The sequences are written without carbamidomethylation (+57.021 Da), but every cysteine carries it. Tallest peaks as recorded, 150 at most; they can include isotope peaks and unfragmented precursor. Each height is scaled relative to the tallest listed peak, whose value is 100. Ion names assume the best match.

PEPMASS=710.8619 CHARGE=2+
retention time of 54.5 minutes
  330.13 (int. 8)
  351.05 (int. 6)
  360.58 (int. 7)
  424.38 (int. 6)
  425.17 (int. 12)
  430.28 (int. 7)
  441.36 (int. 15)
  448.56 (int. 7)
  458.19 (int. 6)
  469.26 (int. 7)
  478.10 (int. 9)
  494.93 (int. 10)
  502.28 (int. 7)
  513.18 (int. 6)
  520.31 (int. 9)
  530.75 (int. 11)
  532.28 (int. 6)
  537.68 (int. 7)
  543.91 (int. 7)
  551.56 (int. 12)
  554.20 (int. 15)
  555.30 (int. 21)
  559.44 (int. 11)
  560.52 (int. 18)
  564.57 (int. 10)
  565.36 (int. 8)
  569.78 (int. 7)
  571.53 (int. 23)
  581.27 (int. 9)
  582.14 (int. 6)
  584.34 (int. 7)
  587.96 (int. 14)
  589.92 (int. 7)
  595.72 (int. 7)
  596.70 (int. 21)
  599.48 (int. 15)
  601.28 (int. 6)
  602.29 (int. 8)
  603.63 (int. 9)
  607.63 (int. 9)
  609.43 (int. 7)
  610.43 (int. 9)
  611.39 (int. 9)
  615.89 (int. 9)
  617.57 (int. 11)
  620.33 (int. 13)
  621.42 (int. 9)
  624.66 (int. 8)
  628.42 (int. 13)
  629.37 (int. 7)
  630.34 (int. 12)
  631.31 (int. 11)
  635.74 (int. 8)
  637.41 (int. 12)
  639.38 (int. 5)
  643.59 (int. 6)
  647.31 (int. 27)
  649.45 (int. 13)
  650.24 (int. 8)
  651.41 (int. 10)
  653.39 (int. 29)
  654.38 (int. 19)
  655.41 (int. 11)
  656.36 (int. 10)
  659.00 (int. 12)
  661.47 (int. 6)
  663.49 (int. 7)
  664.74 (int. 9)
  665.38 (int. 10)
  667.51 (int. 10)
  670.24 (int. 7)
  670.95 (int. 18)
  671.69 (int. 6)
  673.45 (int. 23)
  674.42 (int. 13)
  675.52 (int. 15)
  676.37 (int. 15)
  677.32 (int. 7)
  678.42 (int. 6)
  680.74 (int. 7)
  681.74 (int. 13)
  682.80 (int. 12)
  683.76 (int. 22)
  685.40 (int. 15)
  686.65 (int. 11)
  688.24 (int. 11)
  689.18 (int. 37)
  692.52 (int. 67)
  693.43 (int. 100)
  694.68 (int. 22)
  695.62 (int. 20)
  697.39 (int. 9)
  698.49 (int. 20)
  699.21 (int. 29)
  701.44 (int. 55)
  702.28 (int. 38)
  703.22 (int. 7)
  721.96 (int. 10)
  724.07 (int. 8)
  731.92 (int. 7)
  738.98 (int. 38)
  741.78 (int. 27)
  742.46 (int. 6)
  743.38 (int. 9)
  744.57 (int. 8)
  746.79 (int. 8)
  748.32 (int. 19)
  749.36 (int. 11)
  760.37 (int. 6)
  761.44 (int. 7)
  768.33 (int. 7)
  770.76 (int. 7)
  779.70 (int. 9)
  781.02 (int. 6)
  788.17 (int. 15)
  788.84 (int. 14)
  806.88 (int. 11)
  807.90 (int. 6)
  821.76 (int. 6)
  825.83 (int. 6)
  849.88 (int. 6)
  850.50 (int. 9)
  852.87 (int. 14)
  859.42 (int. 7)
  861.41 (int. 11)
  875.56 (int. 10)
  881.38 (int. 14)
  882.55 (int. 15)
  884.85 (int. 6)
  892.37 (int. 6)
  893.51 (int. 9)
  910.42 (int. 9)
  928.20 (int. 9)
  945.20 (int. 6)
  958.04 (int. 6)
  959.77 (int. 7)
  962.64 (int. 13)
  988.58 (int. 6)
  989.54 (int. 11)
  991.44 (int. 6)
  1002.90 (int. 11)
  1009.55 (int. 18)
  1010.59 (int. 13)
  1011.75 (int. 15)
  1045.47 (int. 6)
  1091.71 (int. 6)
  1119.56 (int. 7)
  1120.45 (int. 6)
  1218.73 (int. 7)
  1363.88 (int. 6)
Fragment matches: 620.33 y6, 748.32 y7 +Q, 861.41 y8 +L, 962.64 y9 +T, 1091.71 y10 +E, 330.13 b3 +DLT, 560.52 b5 +ET, 673.45 b6 +L, 441.36 b4-H2O, 532.28 a5, 701.44 p-H2O^2, 674.42 b6 13C, 749.36 y7 13C
Rank 1: DLTETLQSELSGK
Conf.: 99%
Alternatives: nothing close
Molecular formula: C59H101N15O25; Monoisotopic mass: 1419.7093 Da; Matched intensity: 11%; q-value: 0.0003; Observed mass: 1419.709 Da; Order not shown by the fragments: D1-T3, S8-K13

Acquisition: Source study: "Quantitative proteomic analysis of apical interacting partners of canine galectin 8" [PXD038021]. Taxon: Canis lupus familiaris. Experimental condition: treatment: GST-galectin 8 pull-down; extract: apical biotinylation and two-step affinity purification. Proteolytic enzyme: trypsin. Measured on LTQ Orbitrap Elite (CID). Low-resolution MS/MS; allow 0.5 m/z on fragment masses.